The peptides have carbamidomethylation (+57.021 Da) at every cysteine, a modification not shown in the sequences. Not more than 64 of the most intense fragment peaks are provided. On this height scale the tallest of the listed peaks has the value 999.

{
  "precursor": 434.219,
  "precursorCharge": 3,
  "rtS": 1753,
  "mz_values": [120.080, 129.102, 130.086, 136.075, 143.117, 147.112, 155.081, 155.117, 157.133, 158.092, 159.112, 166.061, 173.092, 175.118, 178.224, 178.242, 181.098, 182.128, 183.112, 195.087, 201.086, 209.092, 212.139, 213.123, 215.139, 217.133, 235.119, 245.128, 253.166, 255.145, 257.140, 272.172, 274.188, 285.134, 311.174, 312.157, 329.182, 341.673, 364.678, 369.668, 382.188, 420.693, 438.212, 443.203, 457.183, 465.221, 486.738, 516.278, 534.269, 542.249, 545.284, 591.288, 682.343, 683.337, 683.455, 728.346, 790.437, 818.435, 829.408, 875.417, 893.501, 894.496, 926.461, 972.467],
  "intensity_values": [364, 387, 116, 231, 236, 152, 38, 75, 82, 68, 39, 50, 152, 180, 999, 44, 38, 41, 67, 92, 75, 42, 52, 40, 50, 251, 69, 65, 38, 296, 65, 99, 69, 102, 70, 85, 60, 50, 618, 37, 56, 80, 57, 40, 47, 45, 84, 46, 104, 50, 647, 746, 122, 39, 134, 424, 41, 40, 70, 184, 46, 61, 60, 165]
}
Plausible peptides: {"KAEPFHGS[+27.9949]FPR": "90%"}
Mods: formylation on S8
Molecular formula: C60H85N17O16
Cleavages seen: 7 of 10
Measured neutral mass: 1299.635 Da
Annotated peaks: 591.288 is y5, 364.678 is y6^2, 728.346 is y6, 120.080 is imm. F, 255.145 is y2-17, 217.133 is int PF-28, 875.417 is y7, 175.118 is y1, 972.467 is y8, 173.092 is int AE-28, 534.269 is y4, 285.134 is int FH, 272.172 is y2, 195.087 is int HG, 312.157 is b3-17, 486.738 is y8^2, 201.086 is int AE, 311.174 is b3-18, 158.092 is y1-17, 183.112 is b2-17, 245.128 is int PF, 257.140 is int FH-28, 329.182 is b3, 438.212 is y7^2, 382.188 is int PFH, 542.249 is y9-18^2, 457.183 is int FHGS[+27.9949], 182.128 is b2-18

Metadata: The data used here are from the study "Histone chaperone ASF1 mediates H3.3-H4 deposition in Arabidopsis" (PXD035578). Material from Arabidopsis thaliana was analysed. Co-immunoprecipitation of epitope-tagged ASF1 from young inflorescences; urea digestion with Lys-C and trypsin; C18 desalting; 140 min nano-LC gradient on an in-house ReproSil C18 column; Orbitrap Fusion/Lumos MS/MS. Proteins were digested with trypsin. The method of fragmentation was HCD.